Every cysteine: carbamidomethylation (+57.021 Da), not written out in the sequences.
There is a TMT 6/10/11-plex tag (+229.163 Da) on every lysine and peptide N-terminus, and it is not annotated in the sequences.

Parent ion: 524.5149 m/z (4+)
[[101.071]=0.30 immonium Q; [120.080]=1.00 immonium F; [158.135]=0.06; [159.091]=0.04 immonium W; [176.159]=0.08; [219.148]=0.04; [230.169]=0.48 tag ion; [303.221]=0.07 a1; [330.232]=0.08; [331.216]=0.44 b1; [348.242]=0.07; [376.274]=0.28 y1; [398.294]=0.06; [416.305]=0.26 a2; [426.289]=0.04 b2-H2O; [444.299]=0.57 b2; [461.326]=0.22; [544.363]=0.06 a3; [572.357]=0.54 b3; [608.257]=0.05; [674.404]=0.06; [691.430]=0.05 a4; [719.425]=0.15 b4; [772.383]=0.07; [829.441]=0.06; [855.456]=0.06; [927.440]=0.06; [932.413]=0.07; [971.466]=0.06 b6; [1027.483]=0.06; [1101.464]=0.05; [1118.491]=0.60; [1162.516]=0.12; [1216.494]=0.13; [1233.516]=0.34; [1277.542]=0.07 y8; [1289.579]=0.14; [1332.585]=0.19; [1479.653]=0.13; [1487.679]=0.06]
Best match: TIQFVDWCPTGFK and a calcium ion in place of two protons (+37.947 Da), position not fixed by the fragments
Assignment confidence: good
Measured neutral mass: 2094.030 Da

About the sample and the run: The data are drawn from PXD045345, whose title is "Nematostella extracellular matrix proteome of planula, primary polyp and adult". Sampled organism(s): Nematostella vectensis. Conditions of this sample: material: decellularized mesoglea (extracellular matrix). Proteins were cut into peptides with trypsin. Acquired on Q Exactive.